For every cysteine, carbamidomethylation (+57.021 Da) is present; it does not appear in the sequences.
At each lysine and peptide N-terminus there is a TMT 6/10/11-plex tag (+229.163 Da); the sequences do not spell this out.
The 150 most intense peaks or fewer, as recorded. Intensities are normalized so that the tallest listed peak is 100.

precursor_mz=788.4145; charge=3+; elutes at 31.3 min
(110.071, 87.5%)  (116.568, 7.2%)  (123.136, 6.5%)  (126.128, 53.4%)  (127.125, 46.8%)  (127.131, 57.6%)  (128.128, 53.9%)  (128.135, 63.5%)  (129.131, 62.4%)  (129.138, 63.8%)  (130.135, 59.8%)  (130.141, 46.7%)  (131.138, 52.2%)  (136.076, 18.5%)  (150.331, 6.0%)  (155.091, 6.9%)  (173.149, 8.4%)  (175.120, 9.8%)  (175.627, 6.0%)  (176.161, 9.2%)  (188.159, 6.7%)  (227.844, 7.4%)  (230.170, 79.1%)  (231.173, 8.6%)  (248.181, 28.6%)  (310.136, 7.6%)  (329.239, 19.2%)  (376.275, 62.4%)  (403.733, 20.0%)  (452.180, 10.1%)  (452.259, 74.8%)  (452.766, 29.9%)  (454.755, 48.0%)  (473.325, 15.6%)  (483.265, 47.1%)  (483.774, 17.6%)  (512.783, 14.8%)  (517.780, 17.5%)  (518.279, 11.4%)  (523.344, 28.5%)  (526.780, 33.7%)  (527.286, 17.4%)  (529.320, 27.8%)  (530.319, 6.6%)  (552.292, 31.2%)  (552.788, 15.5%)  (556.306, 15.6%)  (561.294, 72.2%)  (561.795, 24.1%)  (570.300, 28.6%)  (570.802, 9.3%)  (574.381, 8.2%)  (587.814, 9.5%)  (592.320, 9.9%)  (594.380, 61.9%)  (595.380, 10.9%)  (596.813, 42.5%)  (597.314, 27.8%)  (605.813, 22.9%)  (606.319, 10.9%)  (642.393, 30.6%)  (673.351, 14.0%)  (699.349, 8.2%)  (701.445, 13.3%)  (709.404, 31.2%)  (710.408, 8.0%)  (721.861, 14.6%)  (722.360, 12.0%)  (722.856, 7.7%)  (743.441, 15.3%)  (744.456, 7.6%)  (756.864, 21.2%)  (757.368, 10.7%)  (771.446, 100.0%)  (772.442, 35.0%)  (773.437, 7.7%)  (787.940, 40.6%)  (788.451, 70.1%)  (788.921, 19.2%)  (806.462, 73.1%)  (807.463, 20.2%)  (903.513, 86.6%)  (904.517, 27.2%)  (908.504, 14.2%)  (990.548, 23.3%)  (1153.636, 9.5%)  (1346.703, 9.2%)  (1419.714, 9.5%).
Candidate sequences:
- VAELEHGSSAYSPPDAFK - 99%
Modified residues: only the fixed ones
Elemental formula: C101[13C]8H165N23[15N]2O33
Error: +0.3 ppm
Intensity explained: 77%
Cleavages seen: 15 of 17
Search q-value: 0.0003
Protein's organism: Homo sapiens
Observed mass: 2362.222 Da
Order not shown by the fragments: A2-E3, L4-E5
Fragment matches:
110.071,immonium H
126.128,tag reporter
127.125,tag reporter
127.131,tag reporter
128.128,tag reporter
128.135,tag reporter
129.131,tag reporter
129.138,tag reporter
130.135,tag reporter
130.141,tag reporter
131.138,tag reporter
136.076,immonium Y
230.170,cleaved tag
231.173,cleaved tag 13C
329.239,b1
376.275,y1
403.733,y5++
452.259,y6++
454.755,b6++
483.265,b7++
517.780,b8-H2O++
518.279,b8-H2O++ 13C
523.344,y2
526.780,b8++
527.286,b8++ 13C
529.320,b3
530.319,b3 13C
561.294,b9-H2O++
561.795,b9-H2O++ 13C
570.300,b9++
570.802,b9++ 13C
594.380,y3
595.380,y3 13C
596.813,b10-H2O++
597.314,b10-H2O++ 13C
605.813,b10++
606.319,b10++ 13C
709.404,y4
710.408,y4 13C
721.861,b12-H2O++
722.360,b12-H2O++ 13C
722.856,b12-H2O++ 13C2
771.446,b5
772.442,b5 13C
806.462,y5
807.463,y5 13C
903.513,y6
904.517,y6 13C
908.504,b6
990.548,y7

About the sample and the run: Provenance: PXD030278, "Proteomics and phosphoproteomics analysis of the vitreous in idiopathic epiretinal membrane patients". The biological source of the sample is Homo sapiens. Conditions of this sample: material: vitreous humor. The protease here was trypsin. Fragmentation: HCD; instrument: Orbitrap Exploris 480.